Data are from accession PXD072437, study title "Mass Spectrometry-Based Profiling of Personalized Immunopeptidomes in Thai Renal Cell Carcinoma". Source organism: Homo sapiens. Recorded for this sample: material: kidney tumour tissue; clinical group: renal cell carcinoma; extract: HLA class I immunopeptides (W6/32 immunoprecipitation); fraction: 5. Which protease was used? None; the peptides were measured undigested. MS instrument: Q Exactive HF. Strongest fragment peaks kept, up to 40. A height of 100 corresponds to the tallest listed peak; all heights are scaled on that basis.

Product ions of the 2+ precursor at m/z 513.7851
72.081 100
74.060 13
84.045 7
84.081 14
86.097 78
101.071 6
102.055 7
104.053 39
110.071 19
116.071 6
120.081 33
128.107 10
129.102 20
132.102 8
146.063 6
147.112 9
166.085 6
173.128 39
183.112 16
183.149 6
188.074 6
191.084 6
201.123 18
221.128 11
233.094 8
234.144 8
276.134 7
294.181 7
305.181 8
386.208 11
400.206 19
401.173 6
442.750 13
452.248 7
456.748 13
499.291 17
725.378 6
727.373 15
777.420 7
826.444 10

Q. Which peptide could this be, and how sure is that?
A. VTVGAFFASK (near certain, 99%)

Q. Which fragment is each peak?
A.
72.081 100 imm(V)
74.060 13 imm(T)
84.045 7 none
84.081 14 imm(K-NH3)
86.097 78 none
101.071 6 none
102.055 7 none
104.053 39 none
110.071 19 none
116.071 6 none
120.081 33 imm(F)
128.107 10 none
129.102 20 y1-H2O
132.102 8 none
146.063 6 none
147.112 9 y1
166.085 6 none
173.128 39 a2
183.112 16 b2-H2O
183.149 6 none
188.074 6 none
191.084 6 none
201.123 18 b2
221.128 11 none
233.094 8 none
234.144 8 y2
276.134 7 internal GAF
294.181 7 none
305.181 8 y3
386.208 11 none
400.206 19 none
401.173 6 none
442.750 13 none
452.248 7 y4
456.748 13 none
499.291 17 none
725.378 6 none
727.373 15 y7
777.420 7 none
826.444 10 y8

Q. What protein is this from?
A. Bcl-2-like protein 2 (BCL2L2, Q92843), residues 184 to 193.

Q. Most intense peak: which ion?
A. Identity of m/z 72.081: imm(V) - the immonium ion of valine.

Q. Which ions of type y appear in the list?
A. y1, y2, y3, y4, y7 and y8.